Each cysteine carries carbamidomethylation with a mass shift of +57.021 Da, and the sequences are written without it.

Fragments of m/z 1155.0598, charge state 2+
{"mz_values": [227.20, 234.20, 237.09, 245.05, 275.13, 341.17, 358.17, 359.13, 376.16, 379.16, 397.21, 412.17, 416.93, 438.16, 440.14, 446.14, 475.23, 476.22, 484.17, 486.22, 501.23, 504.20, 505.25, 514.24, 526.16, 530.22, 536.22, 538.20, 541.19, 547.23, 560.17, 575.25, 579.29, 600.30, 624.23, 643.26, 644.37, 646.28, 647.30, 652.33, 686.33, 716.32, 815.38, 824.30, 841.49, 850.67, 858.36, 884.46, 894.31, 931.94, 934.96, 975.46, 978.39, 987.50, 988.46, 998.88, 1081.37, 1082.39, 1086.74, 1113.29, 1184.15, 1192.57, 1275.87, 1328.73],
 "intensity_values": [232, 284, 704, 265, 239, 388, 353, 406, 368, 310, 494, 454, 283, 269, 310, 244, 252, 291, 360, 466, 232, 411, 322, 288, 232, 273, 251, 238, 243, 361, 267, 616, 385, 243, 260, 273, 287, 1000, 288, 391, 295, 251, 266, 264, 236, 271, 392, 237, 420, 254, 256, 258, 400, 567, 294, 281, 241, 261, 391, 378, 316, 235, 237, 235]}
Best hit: TYNFSGFSDGFVEVLAAQQTK
Confidence: fairly high, 90%
Mods: none | Precursor mass error: +1.7 ppm | Bonds covered: 9 of 20 | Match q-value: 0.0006 | Protein: Glucose-1-phosphate adenylyltransferase (Tery_4395, Q10WJ1) | Position in protein: 71-91 | Taxon: Trichodesmium erythraeum | Order not shown by the fragments: T1-N3, S5-F11, V14-L15, Q19-K21
What each peak is: a2 (237.09); y3 (376.16); b3 (379.16); y4 (504.20); b4 (526.16); y5 (575.25); y6 (646.28); y6 isotope (647.30); y8-NH3 (841.49); y8 (858.36); y9 (987.50); y9 isotope (988.46); y10 (1086.74)

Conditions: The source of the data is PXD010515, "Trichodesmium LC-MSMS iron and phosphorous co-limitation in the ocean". Origin (species): Trichodesmium erythraeum IMS101. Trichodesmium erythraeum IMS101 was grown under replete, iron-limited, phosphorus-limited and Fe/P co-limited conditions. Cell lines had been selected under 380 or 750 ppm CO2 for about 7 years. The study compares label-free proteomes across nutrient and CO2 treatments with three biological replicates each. The sample: strain: IMS101. The digestion used trypsin. Instrument of acquisition: Orbitrap Fusion. Fragment tolerance: 0.5 m/z.